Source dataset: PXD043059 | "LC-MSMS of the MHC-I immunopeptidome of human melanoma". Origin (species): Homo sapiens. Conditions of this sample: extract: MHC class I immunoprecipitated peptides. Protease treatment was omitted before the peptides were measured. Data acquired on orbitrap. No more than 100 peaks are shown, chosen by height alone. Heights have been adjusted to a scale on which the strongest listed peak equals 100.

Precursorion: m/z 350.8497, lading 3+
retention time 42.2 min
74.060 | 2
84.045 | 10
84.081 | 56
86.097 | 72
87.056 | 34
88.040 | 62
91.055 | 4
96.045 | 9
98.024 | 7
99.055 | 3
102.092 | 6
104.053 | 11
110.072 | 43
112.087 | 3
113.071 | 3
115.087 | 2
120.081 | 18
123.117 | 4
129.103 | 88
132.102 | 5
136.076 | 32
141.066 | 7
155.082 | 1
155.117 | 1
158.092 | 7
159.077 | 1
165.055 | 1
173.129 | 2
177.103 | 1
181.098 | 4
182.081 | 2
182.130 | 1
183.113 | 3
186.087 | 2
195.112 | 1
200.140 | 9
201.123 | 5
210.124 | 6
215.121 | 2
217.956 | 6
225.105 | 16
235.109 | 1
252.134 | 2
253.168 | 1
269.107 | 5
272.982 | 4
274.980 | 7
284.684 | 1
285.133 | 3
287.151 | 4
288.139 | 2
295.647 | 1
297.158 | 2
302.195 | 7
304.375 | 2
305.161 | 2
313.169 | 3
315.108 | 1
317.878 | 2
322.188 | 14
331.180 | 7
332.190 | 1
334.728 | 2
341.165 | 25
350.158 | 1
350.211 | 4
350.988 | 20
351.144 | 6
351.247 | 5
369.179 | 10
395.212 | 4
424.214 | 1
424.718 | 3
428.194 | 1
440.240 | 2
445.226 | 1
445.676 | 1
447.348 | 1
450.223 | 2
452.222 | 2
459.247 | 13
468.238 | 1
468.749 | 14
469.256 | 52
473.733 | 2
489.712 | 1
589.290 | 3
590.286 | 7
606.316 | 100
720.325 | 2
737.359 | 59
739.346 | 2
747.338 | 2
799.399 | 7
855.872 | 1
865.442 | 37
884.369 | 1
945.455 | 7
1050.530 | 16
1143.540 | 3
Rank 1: NAKMHFRF, probability 99%
Modified residues: none | Theoretical neutral mass: 1049.5229 Da | Precursor error: +4.1 ppm | Explained intensity: 49% | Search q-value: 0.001 | From protein: Protocadherin-18 (PCDH18, Q9HCL0) | Precursor neutral mass: 1049.527 Da | Order not shown by the fragments: R7-F8
Labelled peaks:
322.188,y(2) +RF
469.256,y(3) +F
606.316,y(4) +H
737.359,y(5) +M
369.179,y(5)++
865.442,y(6) +K
468.749,y(7)++ +A
186.087,b(2) +NA
445.226,b(4) +KM
305.161,y(2)-NH3
452.222,y(3)-NH3
589.290,y(4)-NH3
720.325,y(5)-NH3
424.718,y(6)-NH3++
297.158,b(3)-NH3
428.194,b(4)-NH3
87.056,a(1)
158.092,a(2)
1050.530,precursor
200.140,int(AK)
269.107,int(MH)
285.133,int(HF)
331.180,int(AKM)
468.238,int(AKMH)
84.081,immonium K-NH3
104.053,immonium M
110.072,immonium H
112.087,immonium R-NH3
120.081,immonium F